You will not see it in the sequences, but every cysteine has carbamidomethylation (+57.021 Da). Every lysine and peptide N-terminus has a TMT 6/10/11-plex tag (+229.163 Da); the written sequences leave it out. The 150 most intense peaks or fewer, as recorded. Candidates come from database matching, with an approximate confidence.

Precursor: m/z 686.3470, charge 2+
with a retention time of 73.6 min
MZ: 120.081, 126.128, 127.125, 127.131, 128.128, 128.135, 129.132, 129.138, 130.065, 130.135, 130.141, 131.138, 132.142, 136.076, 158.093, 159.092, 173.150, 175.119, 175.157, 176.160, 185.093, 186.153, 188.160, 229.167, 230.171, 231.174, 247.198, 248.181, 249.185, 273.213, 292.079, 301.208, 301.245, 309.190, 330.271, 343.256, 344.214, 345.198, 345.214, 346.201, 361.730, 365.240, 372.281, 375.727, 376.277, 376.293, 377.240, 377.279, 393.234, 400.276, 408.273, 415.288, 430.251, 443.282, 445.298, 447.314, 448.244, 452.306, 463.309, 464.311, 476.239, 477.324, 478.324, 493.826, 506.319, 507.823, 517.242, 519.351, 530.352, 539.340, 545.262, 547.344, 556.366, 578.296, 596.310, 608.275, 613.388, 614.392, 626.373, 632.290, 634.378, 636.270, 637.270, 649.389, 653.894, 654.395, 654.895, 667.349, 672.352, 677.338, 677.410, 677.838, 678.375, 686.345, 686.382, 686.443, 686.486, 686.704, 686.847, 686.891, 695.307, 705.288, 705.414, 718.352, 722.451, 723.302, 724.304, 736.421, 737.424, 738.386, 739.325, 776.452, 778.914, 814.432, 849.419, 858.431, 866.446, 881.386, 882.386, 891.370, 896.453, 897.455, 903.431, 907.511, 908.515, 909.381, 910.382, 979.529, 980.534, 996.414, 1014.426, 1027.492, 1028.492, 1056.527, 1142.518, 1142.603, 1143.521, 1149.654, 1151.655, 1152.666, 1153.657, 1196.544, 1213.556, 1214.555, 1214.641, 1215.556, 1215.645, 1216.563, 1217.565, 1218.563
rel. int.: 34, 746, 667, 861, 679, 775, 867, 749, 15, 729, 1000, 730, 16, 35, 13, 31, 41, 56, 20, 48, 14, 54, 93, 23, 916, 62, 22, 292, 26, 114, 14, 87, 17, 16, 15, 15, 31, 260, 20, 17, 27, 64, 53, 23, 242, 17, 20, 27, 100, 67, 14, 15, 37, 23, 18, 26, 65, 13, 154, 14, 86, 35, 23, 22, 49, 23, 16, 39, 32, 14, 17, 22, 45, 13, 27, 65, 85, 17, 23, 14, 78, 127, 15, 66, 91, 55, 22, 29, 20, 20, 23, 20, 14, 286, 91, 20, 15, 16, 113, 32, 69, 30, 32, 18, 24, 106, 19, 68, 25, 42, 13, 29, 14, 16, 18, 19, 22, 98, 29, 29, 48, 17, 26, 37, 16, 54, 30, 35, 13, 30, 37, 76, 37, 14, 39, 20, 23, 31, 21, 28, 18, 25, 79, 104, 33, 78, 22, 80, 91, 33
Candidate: DMCSWSK (very strong)
Mods: only the fixed ones; Calculated monoisotopic mass: 1370.6728 Da; Mass error: +4.8 ppm; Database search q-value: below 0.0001; Source protein: Unconventional myosin-Va (Myo5a, Q99104); Neutral mass: 1370.679 Da; Residues whose order the peaks leave open: none
Ions assigned:
130.141: tag reporter
230.171: whole tag
129.132: tag reporter
127.131: tag reporter
128.135: tag reporter
129.138: tag reporter
126.128: tag reporter
131.138: tag reporter
130.135: tag reporter
128.128: tag reporter
127.125: tag reporter
686.345: precursor++
345.198: b1
376.277: y1
463.309: y2
636.270: b3
723.302: b4
881.386: a5
476.239: b2
1027.492: y6
695.307: a4
736.421: y4
649.389: y3
448.244: a2
608.275: a3
231.174: whole tag isotope
909.381: b5
896.453: y5
1028.492: y6 isotope
159.092: imm W
705.288: b4-H2O
910.382: b5 isotope
996.414: b6
882.386: a5 isotope
891.370: b5-H2O
377.279: y1 isotope
737.424: y4 isotope
677.838: precursor-NH3++
677.338: precursor-H2O++
724.304: b4 isotope
445.298: y2-H2O
346.201: b1 isotope
897.455: y5 isotope
132.142: tag reporter isotope
637.270: b3 isotope
464.311: y2 isotope

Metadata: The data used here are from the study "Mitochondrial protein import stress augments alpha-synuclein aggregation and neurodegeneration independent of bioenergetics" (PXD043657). The analysed material came from Mus musculus. Recorded for this sample: material: spinal cord, Triton X-100 insoluble fraction; extract: 0.5% Triton X-100 insoluble fraction. Protease for the digest: trypsin. The instrument used was Orbitrap Fusion Lumos.